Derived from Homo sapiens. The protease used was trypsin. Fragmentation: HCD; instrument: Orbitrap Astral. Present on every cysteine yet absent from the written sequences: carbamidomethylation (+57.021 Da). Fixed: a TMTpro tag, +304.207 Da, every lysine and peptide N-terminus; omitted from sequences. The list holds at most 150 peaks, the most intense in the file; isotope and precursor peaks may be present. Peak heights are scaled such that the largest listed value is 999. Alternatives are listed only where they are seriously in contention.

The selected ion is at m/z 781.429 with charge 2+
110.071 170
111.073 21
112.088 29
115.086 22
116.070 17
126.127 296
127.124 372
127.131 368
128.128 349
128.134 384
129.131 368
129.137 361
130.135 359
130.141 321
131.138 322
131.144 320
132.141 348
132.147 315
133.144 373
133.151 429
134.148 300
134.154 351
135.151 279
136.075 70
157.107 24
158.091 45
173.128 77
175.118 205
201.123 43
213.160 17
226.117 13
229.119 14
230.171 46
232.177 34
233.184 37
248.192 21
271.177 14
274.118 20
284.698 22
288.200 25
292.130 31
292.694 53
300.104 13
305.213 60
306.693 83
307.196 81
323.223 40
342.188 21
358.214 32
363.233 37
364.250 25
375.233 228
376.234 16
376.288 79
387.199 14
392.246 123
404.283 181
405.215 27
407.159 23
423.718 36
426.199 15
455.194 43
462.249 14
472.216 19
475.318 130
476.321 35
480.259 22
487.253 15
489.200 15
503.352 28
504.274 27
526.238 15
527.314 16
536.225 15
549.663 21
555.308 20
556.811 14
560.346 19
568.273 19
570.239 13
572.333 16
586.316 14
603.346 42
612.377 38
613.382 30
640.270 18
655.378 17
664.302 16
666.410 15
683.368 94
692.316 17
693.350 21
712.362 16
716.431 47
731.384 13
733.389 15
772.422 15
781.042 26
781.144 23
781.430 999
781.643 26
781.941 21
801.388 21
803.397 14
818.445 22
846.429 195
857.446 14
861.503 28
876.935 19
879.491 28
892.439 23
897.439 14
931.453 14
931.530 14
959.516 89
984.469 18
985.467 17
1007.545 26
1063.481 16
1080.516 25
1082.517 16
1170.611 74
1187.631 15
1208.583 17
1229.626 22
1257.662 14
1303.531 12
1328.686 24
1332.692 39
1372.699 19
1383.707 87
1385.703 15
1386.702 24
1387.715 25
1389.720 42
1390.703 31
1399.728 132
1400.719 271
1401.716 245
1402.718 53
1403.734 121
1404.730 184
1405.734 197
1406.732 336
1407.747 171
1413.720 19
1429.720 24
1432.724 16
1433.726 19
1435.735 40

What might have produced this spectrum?
SYQYLVESIR
P(correct): 0.99

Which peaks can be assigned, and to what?
112.088 = Imm-R-17; 126.127 = reporter ion; 127.124 = reporter ion; 127.131 = reporter ion; 128.128 = reporter ion; 128.134 = reporter ion; 129.131 = reporter ion; 129.137 = reporter ion; 130.135 = reporter ion; 130.141 = reporter ion; 131.138 = reporter ion; 131.144 = reporter ion; 132.141 = reporter ion; 132.147 = reporter ion; 133.144 = reporter ion; 133.151 = reporter ion; 134.148 = reporter ion; 134.154 = reporter ion; 135.151 = reporter ion; 136.075 = Imm-Y; 157.107 = y1-18; 158.091 = y1-17; 175.118 = y1; 271.177 = y2-17; 288.200 = y2; 305.213 = cleaved tag; 358.214 = y3-17; 364.250 = a1; 375.233 = y3; 376.234 = y3+i; 392.246 = b1; 405.215 = QYL internal; 455.194 = YQY internal; 487.253 = y4-17; 504.274 = y4; 527.314 = a2; 555.308 = b2; 568.273 = YQYL internal; 586.316 = y5-17; 603.346 = y5; 655.378 = a3; 683.368 = b3; 716.431 = y6; 772.422 = parent-18^2; 781.430 = parent^2; 846.429 = b4; 879.491 = y7; 959.516 = b5; 1007.545 = y8; 1170.611 = y9; 1187.631 = b7; 1387.715 = b9

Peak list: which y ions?
y1, y2, y3, y4, y5, y6, y7, y8 and y9.

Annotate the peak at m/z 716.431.
The ion y6 accounts for m/z 716.431: the last 6 residues (LVESIR), charge 1+.